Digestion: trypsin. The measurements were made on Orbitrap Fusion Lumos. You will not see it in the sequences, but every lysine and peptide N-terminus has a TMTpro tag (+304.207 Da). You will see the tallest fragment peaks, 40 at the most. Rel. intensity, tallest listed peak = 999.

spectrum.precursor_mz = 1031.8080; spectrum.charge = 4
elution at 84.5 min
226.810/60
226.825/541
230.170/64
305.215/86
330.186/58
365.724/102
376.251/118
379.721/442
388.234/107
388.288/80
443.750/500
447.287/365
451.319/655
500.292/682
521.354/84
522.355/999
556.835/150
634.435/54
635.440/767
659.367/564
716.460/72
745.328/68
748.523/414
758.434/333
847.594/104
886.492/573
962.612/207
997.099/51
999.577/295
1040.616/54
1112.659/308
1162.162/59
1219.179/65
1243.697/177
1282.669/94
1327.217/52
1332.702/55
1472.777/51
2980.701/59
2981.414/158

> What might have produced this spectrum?
AAPDVQLLMNDSQNDQSKQNDQIDVLLAK
Confidence: 99%

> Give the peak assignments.
y_2 = 522.355 | y_3 = 635.440 | y_1 = 451.319 | b_6 = 886.492 | b_4 = 659.367 | y_4 = 748.523 | b_2 = 447.287 | b_5 = 758.434 | b_8 = 1112.659 | b_7 = 999.577 | y_6 = 962.612 | b_9 = 1243.697 | b_1 = 376.251 | y_5 = 847.594 | b_18++ = 1282.669 | cleaved tag = 305.215 | y_16++ = 1219.179 | y_15++ = 1162.162 | y_13++ = 1040.616 | b_11 = 1472.777 | y_12++ = 997.099

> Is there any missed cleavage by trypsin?
The peptide has 1, after K18.

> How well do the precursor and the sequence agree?
From the calculated m/z, 1031.8083, an error of -0.3 ppm follows.

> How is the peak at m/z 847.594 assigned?
That peak, m/z 847.594, is y_5: the last 5 residues (VLLAK), charge 1+.